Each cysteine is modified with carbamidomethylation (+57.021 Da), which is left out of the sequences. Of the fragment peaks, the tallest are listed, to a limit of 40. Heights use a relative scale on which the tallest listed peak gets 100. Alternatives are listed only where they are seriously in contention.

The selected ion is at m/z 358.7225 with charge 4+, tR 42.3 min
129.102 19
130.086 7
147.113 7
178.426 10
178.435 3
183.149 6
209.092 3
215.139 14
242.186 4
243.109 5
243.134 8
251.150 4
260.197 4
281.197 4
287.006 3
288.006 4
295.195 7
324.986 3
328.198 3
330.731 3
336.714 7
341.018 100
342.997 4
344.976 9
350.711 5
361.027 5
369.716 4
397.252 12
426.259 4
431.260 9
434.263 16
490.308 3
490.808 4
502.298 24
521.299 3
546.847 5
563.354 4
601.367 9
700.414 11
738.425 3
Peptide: LEPLKLHVAGNLK [very high]
Modified residues: none | Error: -0.0 ppm | Matched intensity: 41% | Protein's organism: Homo sapiens
Annotated peaks: y1 at 147.113; y2 at 260.197; y4 at 431.260; y5 at 502.298; y6 at 601.367; y7 at 738.425; y7^2 at 369.716; y8^2 at 426.259; y9^2 at 490.308; y10^2 at 546.847; y11^3 at 397.252; b2 at 243.134; y1-H2O at 129.102; y1-NH3 at 130.086; y2-H2O at 242.186; b5-H2O at 563.354; a2 at 215.139; internal-AGN at 243.109; y9^2 isotope at 490.808

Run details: Biological source: Homo sapiens. Conditions of this sample: material: synovial fluid, immunoprecipitated; clinical group: rheumatoid arthritis. For digestion, trypsin was used. Note that the data were acquired on Orbitrap Fusion Lumos with HCD fragmentation.